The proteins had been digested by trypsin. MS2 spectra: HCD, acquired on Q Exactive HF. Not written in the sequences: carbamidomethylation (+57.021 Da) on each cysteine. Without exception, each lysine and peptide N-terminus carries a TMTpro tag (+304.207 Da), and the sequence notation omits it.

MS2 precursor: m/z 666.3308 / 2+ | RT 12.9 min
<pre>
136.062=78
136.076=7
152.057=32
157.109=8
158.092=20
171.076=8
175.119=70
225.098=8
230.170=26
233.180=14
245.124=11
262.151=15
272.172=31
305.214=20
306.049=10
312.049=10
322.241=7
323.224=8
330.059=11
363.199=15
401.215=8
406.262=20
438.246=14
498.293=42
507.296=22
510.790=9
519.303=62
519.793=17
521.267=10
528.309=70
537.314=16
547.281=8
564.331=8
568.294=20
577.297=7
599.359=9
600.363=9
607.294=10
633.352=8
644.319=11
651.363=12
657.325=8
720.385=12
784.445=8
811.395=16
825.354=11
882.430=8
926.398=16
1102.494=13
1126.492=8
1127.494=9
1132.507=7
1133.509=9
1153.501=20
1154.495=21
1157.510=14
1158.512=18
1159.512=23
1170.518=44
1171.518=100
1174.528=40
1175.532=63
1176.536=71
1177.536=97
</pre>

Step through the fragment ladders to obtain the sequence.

The precursor at m/z 666.3308 with charge 2+ has a neutral mass of 1330.647 Da.

Starting from water plus a proton (19.018), the y series reads from the C-terminus:
y1 175.119: +156.101 = R
y2 262.151: +87.032 = S
y3 363.199: +101.048 = T
y5 521.267: +158.068 = maybe A + S, or G + T; order not shown
y 825.354: +304.087 = residues left unassigned
y 926.398: +101.044 = T
Going from the last y ion to the whole peptide (MH+): 405.26 = T with the terminal +304.21

b ladder (N-terminus first), start = proton (1.007):
b1 406.262: +405.255 = T with the terminal +304.21
b3 564.331: +158.069 = maybe A + S, or G + T; order not shown
b4 651.363: +87.032 = S
b5 811.395: +160.032 = C(+57.02)
b6 882.430: +71.035 = A

Given the precursor mass, the b ion at 564.331 and the y ion at 825.354 break bonds that are 57.02 apart: G
Given the precursor mass, the b ion at 882.430 and the y ion at 363.199 break bonds that are 87.03 apart: S

The matched peptide is TTGSCASTSR, calculated mass 1330.647 Da.

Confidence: 99%
Fragment assignments: 157.109: y1-18, 158.092: y1-17, 175.119: y1, 245.124: y2-17, 262.151: y2, 305.214: cleaved tag, 363.199: y3, 406.262: b1, 521.267: y5, 564.331: b3, 633.352: b4-18, 651.363: b4, 657.325: precursor-18^2, 811.395: b5, 825.354: y8, 882.430: b6, 926.398: y9